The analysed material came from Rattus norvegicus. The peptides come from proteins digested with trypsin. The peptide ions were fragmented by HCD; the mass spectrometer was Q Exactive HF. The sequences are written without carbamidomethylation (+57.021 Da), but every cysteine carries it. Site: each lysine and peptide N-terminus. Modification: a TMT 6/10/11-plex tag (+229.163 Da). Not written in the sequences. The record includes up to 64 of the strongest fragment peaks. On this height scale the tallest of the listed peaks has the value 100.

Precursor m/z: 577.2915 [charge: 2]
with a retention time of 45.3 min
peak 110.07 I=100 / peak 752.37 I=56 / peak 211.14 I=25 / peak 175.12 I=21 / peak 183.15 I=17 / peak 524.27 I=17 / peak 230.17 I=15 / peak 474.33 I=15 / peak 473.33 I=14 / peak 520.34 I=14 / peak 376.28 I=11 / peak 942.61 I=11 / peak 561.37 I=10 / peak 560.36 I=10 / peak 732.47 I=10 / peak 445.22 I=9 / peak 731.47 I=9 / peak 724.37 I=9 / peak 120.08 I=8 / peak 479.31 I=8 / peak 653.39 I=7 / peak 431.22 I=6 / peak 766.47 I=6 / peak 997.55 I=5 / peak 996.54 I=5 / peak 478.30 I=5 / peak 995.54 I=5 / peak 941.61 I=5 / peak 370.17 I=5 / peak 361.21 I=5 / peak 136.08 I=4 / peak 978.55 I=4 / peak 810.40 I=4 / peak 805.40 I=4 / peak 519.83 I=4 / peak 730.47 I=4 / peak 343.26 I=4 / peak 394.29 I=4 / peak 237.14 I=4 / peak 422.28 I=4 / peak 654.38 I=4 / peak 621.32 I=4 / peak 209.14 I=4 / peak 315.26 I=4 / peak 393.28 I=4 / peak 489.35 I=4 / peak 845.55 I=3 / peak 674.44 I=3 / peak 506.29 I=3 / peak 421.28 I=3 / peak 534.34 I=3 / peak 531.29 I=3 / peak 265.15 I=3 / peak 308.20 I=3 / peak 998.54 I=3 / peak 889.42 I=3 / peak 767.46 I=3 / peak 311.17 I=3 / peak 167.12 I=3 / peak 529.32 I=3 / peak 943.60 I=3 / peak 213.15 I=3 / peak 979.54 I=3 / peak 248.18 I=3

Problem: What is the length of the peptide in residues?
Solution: Its length is 7 residues.

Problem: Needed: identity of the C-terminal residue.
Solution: Phenylalanine (F)

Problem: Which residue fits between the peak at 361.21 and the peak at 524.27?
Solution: That is a gap of 163.06, so it matches tyrosine (Y) (residue mass 163.06).

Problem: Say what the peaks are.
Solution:
265.15,y2
361.21,b1
524.27,b2
621.32,b3
752.37,b4
889.42,b5
445.22,b5(2+)
724.37,a4
110.07,imm(H)
120.08,imm(F)
136.08,imm(Y)
230.17,intact tag

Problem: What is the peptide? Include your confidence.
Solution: MYPMHVF (strong)

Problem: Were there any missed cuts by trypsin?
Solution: Count: 0.

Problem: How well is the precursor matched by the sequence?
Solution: The mass error is +1.9 ppm, as the calculated m/z is 577.2904.

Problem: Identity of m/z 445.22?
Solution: Peak m/z 445.22 -> b5(2+): the first 5 residues (MYPMH), charge 2+.